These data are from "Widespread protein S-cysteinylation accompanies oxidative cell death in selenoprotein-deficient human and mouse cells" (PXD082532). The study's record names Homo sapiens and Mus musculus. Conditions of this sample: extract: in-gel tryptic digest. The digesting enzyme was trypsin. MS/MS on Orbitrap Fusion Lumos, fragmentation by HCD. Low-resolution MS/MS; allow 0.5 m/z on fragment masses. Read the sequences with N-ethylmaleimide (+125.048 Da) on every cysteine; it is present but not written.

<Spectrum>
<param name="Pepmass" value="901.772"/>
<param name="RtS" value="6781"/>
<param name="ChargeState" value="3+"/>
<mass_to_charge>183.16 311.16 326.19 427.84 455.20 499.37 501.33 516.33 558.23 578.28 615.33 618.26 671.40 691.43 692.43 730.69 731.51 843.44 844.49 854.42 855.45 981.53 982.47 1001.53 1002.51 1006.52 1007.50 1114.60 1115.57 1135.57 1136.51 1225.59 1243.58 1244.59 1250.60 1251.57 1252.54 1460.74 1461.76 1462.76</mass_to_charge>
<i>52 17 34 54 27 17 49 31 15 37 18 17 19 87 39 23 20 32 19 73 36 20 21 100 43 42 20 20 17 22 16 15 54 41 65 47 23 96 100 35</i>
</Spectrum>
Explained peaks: none made
Putative peptide: unassigned